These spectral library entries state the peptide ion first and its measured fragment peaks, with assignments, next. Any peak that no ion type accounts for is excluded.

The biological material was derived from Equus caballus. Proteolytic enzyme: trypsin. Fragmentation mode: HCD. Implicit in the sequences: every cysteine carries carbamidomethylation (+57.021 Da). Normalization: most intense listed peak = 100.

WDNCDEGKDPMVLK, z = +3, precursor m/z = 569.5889
147.113; 37.4 y1
159.092; 100.0 imm W
242.186; 7.4 y2-18
260.196; 30.2 y2
294.179; 3.6 y5^2+
328.169; 20.2 int(PMV)
344.126; 3.5 int(DPM)
359.264; 7.2 y3
399.129; 3.5 b3-17
441.254; 4.1 int(PMVL)
443.197; 6.8 int(DPMV)
490.305; 4.0 y4
587.359; 48.9 y5
702.386; 13.4 y6
887.496; 4.4 y8
1103.381; 3.6 b9-17
Confidence in the match: firm, 99%

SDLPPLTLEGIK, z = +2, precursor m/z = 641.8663
143.118; 4.8 int(GI-28)
147.113; 24.7 y1
171.113; 2.9 int(GI)
175.071; 9.1 a2
183.149; 20.6 int(LP-28)
187.144; 5.1 int(LT-28)
197.129; 6.2 int(LT-18)
203.067; 24.4 b2
211.144; 18.2 int(LP)
215.139; 15.3 int(LT)
243.133; 7.5 int(LE)
260.197; 4.4 y2
294.182; 6.1 int(PLT-18)
298.139; 5.7 b3-18
308.195; 9.1 int(LPP)
312.191; 7.3 int(PLT)
316.150; 2.7 b3
317.217; 12.7 y3
409.245; 5.3 int(PPLT)
426.763; 7.8 y8-18^2+
428.252; 2.7 y4-18
435.768; 35.9 y8^2+
446.262; 10.4 y4
484.295; 85.4 y9^2+
522.328; 5.8 int(PPLTL)
559.346; 8.1 y5
611.343; 9.5 int(PLTLEG)
651.373; 13.7 int(PPLTLE)
660.393; 31.8 y6
773.480; 17.4 y7
852.527; 5.3 y8-18
870.531; 100.0 y8
967.584; 60.9 y9
Confidence in the match: firm, 99%